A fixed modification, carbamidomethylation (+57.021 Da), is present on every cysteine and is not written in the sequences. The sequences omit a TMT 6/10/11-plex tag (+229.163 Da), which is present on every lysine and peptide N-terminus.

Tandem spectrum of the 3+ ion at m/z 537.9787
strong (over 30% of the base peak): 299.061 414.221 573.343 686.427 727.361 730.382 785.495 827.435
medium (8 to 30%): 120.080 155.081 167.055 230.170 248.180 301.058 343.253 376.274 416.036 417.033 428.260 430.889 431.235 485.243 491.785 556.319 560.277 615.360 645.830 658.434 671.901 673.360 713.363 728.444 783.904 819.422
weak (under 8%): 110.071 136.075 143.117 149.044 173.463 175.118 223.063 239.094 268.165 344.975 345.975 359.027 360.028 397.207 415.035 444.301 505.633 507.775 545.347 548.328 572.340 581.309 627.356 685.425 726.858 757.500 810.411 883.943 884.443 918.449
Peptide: LTEIVPGLEGQAR [almost certain, 99%]
Modifications: only the fixed ones; Elemental formula: C68[13C]4H123N18[15N]O22; Explained intensity: 55%; Bond coverage: 10 of 12; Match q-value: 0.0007; Protein: BHLH domain-containing protein (CTHT_0009950, G0S0G6); Position in protein: 99-111; Species: Chaetomium thermophilum; Residues the ladder does not order: G10-A12
Assignments:
175.118: y1
431.235: y4
560.277: y5
673.360: y6
730.382: y7
827.435: y8
414.221: y8^2+
343.253: b1
444.301: b2
573.343: b3
686.427: b4
785.495: b5
810.411: y8-17
545.347: a3
658.434: a4
757.500: a5
155.081: internal PG
268.165: internal PGL
397.207: internal PGLE
230.170: intact tag

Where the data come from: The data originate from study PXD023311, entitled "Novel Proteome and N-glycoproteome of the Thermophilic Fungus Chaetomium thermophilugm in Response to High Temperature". Species: Thermochaetoides thermophila. Sample conditions: strain: CGMCC 3.17990; material: mycelium; medium: CCM medium; time: 3 days growth; temperature: 30, 50 and 55 °C mixed in one TMT set; fraction: 5. Digestion protease: trypsin. Instrument: Q Exactive Plus (fragmentation by HCD).